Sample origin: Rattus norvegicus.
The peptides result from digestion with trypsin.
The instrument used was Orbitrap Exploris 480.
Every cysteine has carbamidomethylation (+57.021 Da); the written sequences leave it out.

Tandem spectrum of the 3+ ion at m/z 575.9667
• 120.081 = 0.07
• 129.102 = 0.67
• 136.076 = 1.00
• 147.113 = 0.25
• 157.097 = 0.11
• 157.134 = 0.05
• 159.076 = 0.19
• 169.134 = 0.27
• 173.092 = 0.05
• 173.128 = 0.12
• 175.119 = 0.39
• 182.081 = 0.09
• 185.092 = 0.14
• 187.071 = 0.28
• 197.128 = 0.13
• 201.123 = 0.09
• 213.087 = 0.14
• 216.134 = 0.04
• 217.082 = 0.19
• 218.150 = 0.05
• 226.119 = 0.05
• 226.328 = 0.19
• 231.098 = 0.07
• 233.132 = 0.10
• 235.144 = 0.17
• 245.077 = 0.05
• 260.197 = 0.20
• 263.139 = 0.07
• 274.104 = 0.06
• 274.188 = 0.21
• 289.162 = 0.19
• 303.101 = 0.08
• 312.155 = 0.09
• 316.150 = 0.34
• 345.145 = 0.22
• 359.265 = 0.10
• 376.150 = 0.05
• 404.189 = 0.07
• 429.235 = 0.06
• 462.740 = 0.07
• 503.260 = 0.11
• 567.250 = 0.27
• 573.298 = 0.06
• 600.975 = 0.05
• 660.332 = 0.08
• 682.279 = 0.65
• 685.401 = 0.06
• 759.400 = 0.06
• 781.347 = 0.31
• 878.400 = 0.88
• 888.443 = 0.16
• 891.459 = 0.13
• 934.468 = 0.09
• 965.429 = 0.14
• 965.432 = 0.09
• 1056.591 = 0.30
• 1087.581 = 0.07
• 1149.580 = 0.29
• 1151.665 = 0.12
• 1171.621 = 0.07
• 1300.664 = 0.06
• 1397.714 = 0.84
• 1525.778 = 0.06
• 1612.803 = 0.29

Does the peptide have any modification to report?
No modification to report.

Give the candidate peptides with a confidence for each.
ISQPEDSRQPSNVIR
Probability: 99%

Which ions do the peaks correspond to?
175.119 y(1); 685.401 y(6); 1056.591 y(9); 1171.621 y(10); 1300.664 y(11); 1397.714 y(12); 1525.778 y(13); 1612.803 y(14); 201.123 b(2); 312.155 b(3)-NH3; 173.128 a(2)
Further peaks fit a co-eluting peptide: GESPVDYDGGR, 2+, precursor 576.25. Ions: 187.071 b(2); 274.104 b(3); 289.162 y(3); 404.189 y(4); 567.250 y(5); 682.279 y(6); 781.347 y(7); 878.400 y(8); 965.432 y(9)